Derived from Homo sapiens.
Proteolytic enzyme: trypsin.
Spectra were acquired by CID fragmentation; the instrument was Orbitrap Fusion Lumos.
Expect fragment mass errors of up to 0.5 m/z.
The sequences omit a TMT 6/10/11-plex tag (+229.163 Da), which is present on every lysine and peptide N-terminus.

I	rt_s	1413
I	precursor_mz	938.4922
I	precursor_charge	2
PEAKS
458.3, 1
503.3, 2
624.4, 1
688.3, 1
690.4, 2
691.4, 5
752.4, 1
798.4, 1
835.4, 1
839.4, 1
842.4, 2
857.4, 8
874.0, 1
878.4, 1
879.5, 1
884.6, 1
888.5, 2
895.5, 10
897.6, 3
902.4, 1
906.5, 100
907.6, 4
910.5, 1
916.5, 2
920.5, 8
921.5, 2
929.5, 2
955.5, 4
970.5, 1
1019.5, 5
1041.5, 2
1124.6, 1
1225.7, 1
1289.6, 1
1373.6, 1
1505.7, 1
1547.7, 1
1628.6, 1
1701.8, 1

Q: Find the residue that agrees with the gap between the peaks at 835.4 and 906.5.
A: The two peaks differ by 71.1; this matches alanine (A), residue mass 71.0.

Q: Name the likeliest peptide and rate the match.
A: VEETM[Oxidation]ALPQEGSLAR
Chance of being right: 99%

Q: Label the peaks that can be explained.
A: y8 = 857.4, b5 = 835.4, b6 = 906.5, b7 = 1019.5, b10 = 1373.6, b14 = 1701.8, parent-H2O 2+ = 929.5, b6 iso1 = 907.6

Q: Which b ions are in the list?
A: b5, b6, b7, b10 and b14.